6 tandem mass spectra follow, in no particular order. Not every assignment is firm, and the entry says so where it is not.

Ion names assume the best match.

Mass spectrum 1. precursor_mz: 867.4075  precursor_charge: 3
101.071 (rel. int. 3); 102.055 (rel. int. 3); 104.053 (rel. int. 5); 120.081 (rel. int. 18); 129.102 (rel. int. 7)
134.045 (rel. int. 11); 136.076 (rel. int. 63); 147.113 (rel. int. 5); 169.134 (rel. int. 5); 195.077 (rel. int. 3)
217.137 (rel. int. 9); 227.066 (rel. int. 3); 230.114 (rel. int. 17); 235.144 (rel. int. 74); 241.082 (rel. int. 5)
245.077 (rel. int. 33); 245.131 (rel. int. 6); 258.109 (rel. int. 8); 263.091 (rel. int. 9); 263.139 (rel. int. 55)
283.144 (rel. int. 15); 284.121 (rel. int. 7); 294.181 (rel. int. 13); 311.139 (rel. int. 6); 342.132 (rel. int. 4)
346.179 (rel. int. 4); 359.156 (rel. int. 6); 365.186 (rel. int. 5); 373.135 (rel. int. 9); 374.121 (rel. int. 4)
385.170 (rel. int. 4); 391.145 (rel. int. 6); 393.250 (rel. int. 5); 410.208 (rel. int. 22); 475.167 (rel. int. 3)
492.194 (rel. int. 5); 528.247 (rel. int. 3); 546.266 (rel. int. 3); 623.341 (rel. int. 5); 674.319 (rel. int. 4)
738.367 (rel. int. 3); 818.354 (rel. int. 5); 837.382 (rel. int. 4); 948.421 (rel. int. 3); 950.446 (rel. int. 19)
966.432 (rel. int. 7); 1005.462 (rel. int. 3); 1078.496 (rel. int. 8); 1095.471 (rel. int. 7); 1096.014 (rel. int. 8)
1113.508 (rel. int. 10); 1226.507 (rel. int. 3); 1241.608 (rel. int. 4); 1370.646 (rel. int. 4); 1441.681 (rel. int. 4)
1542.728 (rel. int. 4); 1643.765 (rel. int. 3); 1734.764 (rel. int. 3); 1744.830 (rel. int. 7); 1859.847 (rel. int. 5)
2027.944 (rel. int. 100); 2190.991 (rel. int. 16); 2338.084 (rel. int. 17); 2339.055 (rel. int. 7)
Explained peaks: 102.06 -> E immonium, 120.08 -> F immonium, 129.10 -> y(1)-H2O+, 136.08 -> Y immonium, 147.11 -> y(1)+, 235.14 -> a(2)+, 245.13 -> b(2)-H2O+, 263.14 -> b(2)+, 283.14 -> int. FY-CO, 294.18 -> y(2)+, 311.14 -> int. FY, 385.17 -> int. PADT, 393.25 -> y(3)+, 410.21 -> b(3)+, 623.34 -> y(5)+, 738.37 -> y(6)+, 950.45 -> y(8)+, 1005.46 -> y(18)-H2O++, 1095.47 -> b(19)-H2O++, 1096.01 -> y(19)++, 1113.51 -> y(9)+, 1241.61 -> y(10)+, 1370.65 -> y(11)+, 1441.68 -> y(12)+, 1542.73 -> y(13)+, 1744.83 -> y(15)+, 1859.85 -> y(16)+, 2027.94 -> y(18)+, 2190.99 -> y(19)+, 2338.08 -> y(20)+
Peptide: YVFYPADTTTAEKYPDDTEVFK
Confidence: near certain, 99%
Bonds covered: 16 of 21

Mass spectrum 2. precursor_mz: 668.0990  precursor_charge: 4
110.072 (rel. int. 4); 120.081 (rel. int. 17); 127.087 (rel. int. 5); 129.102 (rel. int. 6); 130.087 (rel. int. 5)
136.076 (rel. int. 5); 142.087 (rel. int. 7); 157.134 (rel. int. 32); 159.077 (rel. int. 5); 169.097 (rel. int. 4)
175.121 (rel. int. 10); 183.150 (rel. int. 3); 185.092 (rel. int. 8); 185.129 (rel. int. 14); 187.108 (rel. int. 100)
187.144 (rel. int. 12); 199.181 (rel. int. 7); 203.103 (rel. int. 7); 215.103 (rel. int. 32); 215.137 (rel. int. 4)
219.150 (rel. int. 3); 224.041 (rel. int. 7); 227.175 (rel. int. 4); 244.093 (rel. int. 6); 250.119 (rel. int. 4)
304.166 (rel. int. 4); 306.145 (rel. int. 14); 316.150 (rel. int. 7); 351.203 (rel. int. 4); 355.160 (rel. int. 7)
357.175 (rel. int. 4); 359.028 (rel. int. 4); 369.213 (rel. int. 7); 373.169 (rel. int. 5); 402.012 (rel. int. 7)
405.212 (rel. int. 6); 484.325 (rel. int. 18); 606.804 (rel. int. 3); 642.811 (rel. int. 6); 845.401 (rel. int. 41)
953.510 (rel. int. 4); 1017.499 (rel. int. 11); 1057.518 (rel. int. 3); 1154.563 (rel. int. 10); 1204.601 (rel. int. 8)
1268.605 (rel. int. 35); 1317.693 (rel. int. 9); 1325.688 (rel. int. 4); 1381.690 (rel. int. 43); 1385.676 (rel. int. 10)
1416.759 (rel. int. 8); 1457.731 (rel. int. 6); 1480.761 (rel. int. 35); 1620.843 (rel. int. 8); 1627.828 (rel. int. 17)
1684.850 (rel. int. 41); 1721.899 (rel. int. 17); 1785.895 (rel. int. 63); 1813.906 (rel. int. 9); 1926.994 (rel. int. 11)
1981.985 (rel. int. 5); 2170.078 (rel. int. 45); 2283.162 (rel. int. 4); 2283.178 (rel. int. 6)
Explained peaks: 110.07 -> H immonium, 120.08 -> F immonium, 157.13 -> a(2)+, 175.12 -> y(1)+, 185.13 -> b(2)+, 244.09 -> int. GGE, 357.18 -> int. LEN, 369.21 -> b(4)-H2O+, 845.40 -> y(7)+, 1457.73 -> y(12)+, 1813.91 -> y(15)+, 1926.99 -> y(16)+, 2170.08 -> y(19)+, 2283.16 -> y(20)+
Peptide: AITTLGGELENIHSFKLPIEESDR
Confidence: very likely, 90%
Bonds covered: 8 of 23

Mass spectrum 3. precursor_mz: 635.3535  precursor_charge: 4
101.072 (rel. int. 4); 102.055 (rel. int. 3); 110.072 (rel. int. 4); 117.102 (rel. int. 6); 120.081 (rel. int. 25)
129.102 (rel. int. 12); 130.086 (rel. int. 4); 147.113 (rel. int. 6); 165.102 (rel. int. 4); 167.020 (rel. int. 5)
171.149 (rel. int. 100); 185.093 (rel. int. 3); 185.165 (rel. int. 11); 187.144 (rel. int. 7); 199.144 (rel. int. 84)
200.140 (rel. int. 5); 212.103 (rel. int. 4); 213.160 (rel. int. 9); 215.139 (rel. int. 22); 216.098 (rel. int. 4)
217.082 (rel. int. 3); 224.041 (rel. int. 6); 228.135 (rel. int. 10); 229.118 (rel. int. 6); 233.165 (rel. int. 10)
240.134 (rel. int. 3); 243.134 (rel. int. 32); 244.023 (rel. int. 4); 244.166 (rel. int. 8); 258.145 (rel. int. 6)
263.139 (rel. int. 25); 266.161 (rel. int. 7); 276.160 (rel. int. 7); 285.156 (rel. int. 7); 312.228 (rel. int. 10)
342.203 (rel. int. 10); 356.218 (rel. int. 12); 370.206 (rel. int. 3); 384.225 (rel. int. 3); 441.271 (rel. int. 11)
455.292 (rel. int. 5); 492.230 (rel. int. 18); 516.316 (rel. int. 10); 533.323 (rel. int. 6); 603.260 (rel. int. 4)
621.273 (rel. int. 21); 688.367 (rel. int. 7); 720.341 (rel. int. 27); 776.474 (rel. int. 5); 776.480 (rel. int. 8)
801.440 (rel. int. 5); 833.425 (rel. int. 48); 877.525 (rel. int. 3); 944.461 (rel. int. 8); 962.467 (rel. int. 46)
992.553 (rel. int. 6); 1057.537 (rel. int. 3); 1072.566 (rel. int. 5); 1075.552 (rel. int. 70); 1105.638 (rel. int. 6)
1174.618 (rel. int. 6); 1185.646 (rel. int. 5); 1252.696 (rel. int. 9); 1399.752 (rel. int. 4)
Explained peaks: 101.07 -> Q immonium, 110.07 -> H immonium, 120.08 -> F immonium, 129.10 -> y(1)-H2O+, 130.09 -> y(1)-NH3+, 147.11 -> y(1)+, 200.14 -> a(2)+, 228.14 -> b(2)+, 244.17 -> y(2)+, 285.16 -> b(3)+, 384.23 -> b(4)+, 533.32 -> int. PGIHK, 776.48 -> y(7)+, 877.53 -> y(8)+, 992.55 -> y(9)+, 1072.57 -> b(11)+, 1075.55 -> b(21)-NH3++, 1105.64 -> y(10)+, 1252.70 -> y(11)+
Peptide: VQGVLTTGTSQTIFIDTPGIHKPK
Confidence: very likely, 90%
Bonds covered: 11 of 23

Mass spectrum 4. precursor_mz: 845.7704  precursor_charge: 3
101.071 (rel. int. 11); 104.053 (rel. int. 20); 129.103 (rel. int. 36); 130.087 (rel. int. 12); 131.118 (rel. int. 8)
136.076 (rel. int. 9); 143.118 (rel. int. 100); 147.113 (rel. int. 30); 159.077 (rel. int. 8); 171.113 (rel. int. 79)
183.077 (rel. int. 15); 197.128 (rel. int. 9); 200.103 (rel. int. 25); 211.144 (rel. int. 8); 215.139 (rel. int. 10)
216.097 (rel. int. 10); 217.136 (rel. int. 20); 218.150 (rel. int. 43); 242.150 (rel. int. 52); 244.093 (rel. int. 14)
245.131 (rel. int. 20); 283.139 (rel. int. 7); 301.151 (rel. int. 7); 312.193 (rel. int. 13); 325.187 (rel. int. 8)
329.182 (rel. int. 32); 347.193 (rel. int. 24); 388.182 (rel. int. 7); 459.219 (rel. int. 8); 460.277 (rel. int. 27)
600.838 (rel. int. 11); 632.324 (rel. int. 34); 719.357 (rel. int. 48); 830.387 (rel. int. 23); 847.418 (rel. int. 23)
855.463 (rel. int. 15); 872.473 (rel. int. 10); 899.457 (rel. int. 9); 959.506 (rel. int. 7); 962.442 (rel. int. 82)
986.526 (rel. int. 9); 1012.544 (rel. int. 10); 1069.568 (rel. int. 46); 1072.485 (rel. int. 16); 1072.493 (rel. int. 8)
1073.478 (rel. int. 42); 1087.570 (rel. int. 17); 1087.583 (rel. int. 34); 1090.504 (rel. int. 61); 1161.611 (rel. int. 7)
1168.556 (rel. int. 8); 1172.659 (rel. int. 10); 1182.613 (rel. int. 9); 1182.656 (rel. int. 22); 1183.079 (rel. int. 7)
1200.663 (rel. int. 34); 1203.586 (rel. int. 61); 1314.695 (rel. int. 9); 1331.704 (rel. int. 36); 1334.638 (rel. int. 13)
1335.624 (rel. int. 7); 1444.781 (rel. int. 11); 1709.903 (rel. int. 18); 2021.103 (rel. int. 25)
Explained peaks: 101.07 -> Q immonium, 129.10 -> y(1)-H2O+, 130.09 -> y(1)-NH3+, 136.08 -> Y immonium, 147.11 -> y(1)+, 183.08 -> b(2)-NH3+, 200.10 -> b(2)+, 301.15 -> a(3)+, 855.46 -> y(14)++, 1709.90 -> y(14)+, 2021.10 -> y(17)+
Peptide: AQEGEPLTPELLTNVYYDLNKK
Confidence: toss-up, 60%

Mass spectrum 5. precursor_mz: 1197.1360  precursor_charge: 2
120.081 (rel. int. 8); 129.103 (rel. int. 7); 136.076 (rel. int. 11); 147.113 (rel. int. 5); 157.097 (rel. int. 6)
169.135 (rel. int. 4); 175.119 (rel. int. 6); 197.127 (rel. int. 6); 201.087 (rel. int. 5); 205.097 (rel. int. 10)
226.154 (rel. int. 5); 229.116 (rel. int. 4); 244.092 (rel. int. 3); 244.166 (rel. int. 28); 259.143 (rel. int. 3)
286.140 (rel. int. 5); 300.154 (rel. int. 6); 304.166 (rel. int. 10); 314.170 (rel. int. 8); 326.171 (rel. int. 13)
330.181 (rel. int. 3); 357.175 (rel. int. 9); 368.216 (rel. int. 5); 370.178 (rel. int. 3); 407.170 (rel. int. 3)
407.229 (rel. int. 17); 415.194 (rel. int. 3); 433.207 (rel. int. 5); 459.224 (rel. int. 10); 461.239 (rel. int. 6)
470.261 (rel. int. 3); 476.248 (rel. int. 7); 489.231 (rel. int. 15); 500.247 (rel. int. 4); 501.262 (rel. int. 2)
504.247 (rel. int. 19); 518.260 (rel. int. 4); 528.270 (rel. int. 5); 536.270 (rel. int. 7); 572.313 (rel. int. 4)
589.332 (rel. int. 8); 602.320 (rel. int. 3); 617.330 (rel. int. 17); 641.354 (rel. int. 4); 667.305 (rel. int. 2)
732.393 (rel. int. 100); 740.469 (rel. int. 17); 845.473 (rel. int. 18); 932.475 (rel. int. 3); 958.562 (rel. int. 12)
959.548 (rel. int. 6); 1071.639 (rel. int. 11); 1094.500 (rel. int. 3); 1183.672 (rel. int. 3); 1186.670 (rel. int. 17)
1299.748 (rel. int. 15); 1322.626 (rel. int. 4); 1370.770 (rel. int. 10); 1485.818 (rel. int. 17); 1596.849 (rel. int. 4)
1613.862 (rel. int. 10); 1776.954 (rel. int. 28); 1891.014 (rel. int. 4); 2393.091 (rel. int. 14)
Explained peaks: 120.08 -> F immonium, 129.10 -> y(1)-H2O+, 136.08 -> Y immonium, 147.11 -> y(1)+, 157.10 -> int. GV, 169.14 -> int. PV-CO, 197.13 -> int. PV, 201.09 -> int. EA, 205.10 -> b(2)+, 226.15 -> y(2)-H2O+, 229.12 -> int. VE, 244.09 -> int. QD, 244.17 -> y(2)+, 286.14 -> int. GVE, 300.15 -> int. VEA, 304.17 -> b(3)+, 314.17 -> int. EAL, 326.17 -> int. PVE, 357.18 -> int. GVEA, 407.23 -> y(3)+, 415.19 -> b(4)-H2O+, 433.21 -> b(4)+, 476.25 -> a(5)+, 489.23 -> int. PVEY, 504.25 -> b(5)+, 518.26 -> y(4)-H2O+, 536.27 -> y(4)+, 589.33 -> a(6)+, 617.33 -> b(6)+, 732.39 -> y(6)+, 845.47 -> y(7)+, 958.56 -> y(8)+, 1071.64 -> y(9)+, 1186.67 -> y(10)+, 1299.75 -> y(11)+, 1322.63 -> b(12)+, 1485.82 -> y(13)+, 1596.85 -> y(14)-NH3+, 1613.86 -> y(14)+, 1776.95 -> y(15)+
Peptide: FGVEALYQDALDILLPVEYPK
Confidence: near certain, 99%
Bonds covered: 17 of 20

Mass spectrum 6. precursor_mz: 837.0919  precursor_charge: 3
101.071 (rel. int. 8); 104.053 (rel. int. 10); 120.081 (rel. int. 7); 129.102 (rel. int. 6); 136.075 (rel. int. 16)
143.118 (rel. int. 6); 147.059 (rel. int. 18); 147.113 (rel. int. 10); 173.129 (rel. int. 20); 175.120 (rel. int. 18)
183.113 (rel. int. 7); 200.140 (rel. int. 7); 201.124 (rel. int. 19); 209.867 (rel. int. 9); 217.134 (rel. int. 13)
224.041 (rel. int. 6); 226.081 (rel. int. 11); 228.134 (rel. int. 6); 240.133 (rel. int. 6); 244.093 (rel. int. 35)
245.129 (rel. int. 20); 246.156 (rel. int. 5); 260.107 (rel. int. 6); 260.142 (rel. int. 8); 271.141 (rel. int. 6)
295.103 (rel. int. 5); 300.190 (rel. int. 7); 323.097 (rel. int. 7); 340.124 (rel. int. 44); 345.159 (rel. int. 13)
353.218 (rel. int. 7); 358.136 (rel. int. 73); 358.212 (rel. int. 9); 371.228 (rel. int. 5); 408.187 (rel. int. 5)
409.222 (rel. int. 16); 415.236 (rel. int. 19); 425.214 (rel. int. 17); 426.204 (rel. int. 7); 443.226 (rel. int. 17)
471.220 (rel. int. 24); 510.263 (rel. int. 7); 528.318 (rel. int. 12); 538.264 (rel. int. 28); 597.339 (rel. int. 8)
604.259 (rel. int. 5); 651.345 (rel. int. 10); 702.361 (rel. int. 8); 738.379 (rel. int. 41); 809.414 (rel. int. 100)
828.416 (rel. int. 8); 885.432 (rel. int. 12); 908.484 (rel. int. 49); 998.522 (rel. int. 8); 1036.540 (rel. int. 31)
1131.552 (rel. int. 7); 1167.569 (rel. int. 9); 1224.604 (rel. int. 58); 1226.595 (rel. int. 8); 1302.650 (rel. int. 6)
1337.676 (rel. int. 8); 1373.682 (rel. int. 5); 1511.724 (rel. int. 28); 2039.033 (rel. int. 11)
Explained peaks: 101.07 -> Q immonium, 104.05 -> M immonium, 120.08 -> F immonium, 136.08 -> Y immonium, 173.13 -> int. SI-CO, 175.12 -> y(1)+, 183.11 -> int. SI-H2O, 200.14 -> int. NI-CO, 201.12 -> int. SI, 217.13 -> int. PF-CO, 226.08 -> b(2)-H2O+, 228.13 -> int. NI, 244.09 -> b(2)+, 245.13 -> int. PF, 246.16 -> y(2)+, 260.11 -> int. MQ, 340.12 -> b(3)-H2O+, 345.16 -> int. GIC[+71.0371], 358.14 -> b(3)+, 358.21 -> int. IPF, 371.23 -> int. VASI, 409.22 -> y(3)+, 415.24 -> int. PFLG, 443.23 -> a(4)+, 471.22 -> b(4)+, 510.26 -> y(9)-NH3++, 528.32 -> int. PFLGI, 538.26 -> y(4)+, 651.35 -> y(5)+, 702.36 -> int. PFLGIC[+71.0371], 738.38 -> y(6)+, 809.41 -> y(7)+, 828.42 -> b(7)+, 885.43 -> b(8)+, 908.48 -> y(8)+, 998.52 -> b(9)+, 1036.54 -> y(9)+, 1167.57 -> y(10)+, 1224.60 -> y(11)+, 1337.68 -> y(12)+, 1511.72 -> y(13)+, 2039.03 -> y(18)+
Peptide: ENNIPFLGIC[+71.0371]LGMQVASIEYAR
Confidence: very likely, 90%

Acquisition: Sample organism: Bacillus subtilis subsp. subtilis str. 168. In-cell crosslinking mass spectrometry (DSSO crosslinker) and co-fractionation mass spectrometry were combined to identify protein–protein interactions in Bacillus subtilis 168. The interactions were then modelled with AlphaFold-Multimer. A whole-cell label-free proteome of untreated cells was used to estimate protein abundance. Experimental condition: strain: 168. Proteolysis was carried out with trypsin. Recorded on Q Exactive.